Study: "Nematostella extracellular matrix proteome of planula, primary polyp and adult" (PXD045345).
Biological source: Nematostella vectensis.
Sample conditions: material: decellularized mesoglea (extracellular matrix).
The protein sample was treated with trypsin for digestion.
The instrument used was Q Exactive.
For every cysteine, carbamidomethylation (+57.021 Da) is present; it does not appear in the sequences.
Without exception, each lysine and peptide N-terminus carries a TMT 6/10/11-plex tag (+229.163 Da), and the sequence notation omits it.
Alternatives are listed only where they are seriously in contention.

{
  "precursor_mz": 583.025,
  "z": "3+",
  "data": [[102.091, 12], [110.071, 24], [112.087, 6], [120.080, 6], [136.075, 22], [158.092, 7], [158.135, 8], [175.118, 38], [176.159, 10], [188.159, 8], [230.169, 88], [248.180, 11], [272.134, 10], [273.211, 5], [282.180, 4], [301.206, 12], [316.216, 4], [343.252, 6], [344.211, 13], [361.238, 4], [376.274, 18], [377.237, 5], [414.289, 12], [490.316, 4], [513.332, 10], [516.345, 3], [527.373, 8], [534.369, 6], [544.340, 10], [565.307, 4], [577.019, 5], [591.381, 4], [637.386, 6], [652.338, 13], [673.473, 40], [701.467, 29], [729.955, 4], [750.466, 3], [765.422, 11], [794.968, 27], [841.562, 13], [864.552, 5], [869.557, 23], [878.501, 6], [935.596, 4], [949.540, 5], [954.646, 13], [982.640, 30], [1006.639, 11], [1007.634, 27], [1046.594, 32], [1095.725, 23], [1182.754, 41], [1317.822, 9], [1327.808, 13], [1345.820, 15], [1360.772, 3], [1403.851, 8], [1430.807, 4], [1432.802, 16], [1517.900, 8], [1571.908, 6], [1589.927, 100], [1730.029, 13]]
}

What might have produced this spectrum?
NKPALLSYINR
P(correct): 0.99
Also possible: none in contention

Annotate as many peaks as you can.
175.118 y1 +R, 565.307 y4 +YIN, 652.338 y5 +S, 765.422 y6 +L, 878.501 y7 +L, 949.540 y8 +A, 1046.594 y9 +P, 1403.851 y10 +K, 344.211 b1 +N, 701.467 b2 +K, 869.557 b4 +PA, 982.640 b5 +L, 1095.725 b6 +L, 1182.754 b7 +S, 1345.820 b8 +Y, 729.955 b9++ +I, 158.092 y1-NH3, 272.134 y2-NH3, 1327.808 b8-H2O, 316.216 a1, 673.473 a2, 841.562 a4, 954.646 a5, 1317.822 a8, 577.019 precursor-H2O+++, 282.180 internal-PAL, 112.087 immonium R-NH3, 136.075 immonium Y, 230.169 whole tag